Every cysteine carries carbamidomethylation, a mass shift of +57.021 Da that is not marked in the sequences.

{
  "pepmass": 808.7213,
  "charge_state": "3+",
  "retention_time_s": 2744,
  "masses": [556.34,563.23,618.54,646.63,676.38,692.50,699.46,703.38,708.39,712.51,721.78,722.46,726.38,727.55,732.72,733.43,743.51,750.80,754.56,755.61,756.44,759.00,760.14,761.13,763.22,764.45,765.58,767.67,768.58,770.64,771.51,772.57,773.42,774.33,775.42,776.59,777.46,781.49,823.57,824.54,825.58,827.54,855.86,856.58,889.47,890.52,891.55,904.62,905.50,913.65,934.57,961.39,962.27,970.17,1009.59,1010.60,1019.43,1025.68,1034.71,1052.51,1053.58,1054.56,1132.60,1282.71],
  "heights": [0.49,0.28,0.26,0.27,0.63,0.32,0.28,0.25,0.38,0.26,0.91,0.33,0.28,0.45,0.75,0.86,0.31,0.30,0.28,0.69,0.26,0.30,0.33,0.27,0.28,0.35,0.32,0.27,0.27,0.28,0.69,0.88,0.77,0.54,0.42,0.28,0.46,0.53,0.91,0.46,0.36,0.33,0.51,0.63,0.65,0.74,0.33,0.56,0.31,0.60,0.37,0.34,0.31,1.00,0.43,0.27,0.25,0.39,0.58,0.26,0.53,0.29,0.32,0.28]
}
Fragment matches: -
Possible sequences: unassigned

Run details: The biological material was derived from Pseudomonas putida KT2440. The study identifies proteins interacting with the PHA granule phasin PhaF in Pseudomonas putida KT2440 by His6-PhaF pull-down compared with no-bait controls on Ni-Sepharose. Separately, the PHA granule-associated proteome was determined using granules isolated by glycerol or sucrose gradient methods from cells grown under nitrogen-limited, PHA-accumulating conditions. Sample conditions: strain: KT2440; material: PHA granules; medium: M63 nitrogen-limited minimal medium with 15 mM sodium octanoate; time: 24 hours; extract: sucrose gradient granule isolation. Proteins were subjected to digestion with trypsin. Note that the data were acquired on LTQ Orbitrap Velos with CID fragmentation. Low-resolution MS/MS; allow 0.5 m/z on fragment masses.